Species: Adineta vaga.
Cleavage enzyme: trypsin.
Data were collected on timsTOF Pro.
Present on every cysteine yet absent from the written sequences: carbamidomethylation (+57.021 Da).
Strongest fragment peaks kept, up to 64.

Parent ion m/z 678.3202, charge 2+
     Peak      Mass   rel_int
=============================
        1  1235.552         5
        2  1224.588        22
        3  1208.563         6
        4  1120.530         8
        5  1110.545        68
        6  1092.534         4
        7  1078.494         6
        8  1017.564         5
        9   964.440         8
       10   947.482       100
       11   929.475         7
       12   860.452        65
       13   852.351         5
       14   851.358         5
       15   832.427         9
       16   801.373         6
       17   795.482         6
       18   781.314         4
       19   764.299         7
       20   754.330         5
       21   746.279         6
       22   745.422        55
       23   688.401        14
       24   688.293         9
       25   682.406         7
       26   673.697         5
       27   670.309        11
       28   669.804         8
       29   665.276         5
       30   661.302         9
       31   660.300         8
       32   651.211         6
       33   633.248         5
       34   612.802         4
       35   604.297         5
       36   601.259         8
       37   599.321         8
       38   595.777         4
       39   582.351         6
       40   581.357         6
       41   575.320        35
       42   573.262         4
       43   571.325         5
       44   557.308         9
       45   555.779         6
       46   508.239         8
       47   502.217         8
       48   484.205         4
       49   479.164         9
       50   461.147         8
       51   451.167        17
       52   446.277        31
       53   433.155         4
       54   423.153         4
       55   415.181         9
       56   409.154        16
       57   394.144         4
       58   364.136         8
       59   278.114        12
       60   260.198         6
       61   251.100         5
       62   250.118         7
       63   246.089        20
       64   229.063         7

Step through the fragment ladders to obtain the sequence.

The precursor, m/z 678.3202 with charge state 2+, has neutral mass 1354.626 Da.

y series, reading in from the C-terminus, initial value water plus a proton (19.018):
y2 260.198: +241.180 = a gap (could be K + L/I, in either order)
y3 446.277: +186.079 = W
y4 575.320: +129.043 = E
y5 688.401: +113.081 = L/I
y6 745.422: +57.021 = G
y7 860.452: +115.030 = D
y8 947.482: +87.030 = S
y9 1110.545: +163.063 = Y
y10 1224.588: +114.043 = N
How far from the last y ion to MH+? 131.05 = M

We read the b series from the N-terminus, starting from a proton (1.007):
b2 246.089: +245.082 = a gap (could be M + N, in either order)
b3 409.154: +163.065 = Y
b ion 781.314: +372.160 = a mass that would fit W + W

Result: MNYSDGLEW<gap 241.180>, incomplete where a mass is shown. L stands for leucine or isoleucine, which have the same mass.

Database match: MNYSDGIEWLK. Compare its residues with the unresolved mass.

Gap 241.180 -> LK (241.179)
Total: 1354.623 Da calculated, 1354.626 Da from the precursor.

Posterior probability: 99%
Fragment ions: 260.20 y2, 446.28 y3, 575.32 y4, 688.40 y5, 745.42 y6, 860.45 y7, 947.48 y8, 1110.55 y9, 555.78 y9++, 1224.59 y10, 612.80 y10++, 246.09 b2, 409.15 b3, 781.31 b7, 557.31 y4-H2O, 929.48 y8-H2O, 1092.53 y9-H2O, 229.06 b2-NH3, 479.16 b4-NH3, 651.21 b6-NH3, 764.30 b7-NH3, 669.80 precursor-NH3++, 250.12 int. NY-CO, 278.11 int. NY, 415.18 int. DGIE, 423.15 int. YSDG, 670.31 precursor-NH3++ 13C